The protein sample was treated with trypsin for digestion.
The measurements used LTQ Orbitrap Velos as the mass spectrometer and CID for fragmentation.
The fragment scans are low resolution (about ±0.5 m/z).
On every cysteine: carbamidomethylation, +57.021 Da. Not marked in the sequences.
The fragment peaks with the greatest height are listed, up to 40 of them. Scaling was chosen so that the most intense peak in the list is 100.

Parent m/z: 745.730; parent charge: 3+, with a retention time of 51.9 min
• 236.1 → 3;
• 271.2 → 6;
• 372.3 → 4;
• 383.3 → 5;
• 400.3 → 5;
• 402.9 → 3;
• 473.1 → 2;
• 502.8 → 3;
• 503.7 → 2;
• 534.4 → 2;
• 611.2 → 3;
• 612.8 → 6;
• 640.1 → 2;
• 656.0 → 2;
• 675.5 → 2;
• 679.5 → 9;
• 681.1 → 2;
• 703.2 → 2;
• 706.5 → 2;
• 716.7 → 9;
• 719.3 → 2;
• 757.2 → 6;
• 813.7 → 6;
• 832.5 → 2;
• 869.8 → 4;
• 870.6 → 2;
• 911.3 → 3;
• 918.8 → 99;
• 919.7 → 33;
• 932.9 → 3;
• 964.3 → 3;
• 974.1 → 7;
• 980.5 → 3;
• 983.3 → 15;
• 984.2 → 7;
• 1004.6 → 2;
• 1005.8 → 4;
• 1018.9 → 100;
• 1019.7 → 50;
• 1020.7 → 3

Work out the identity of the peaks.
- y8, 1004.6
- y8(2+), 502.8
- y11(2+), 675.5
- y12(2+), 757.2
- y15(2+), 918.8
- y16(2+), 983.3
- y17(2+), 1018.9
- y17(3+), 679.5
- b3, 271.2
- b4, 400.3

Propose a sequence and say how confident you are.
1. AQAEPLLYETDKGEVFLRR - confident, 99%

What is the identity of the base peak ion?
m/z: 1018.9 | Ion: y17(2+) | Description: the last 17 residues (AEPLLYETDKGEVFLRR), charge 2+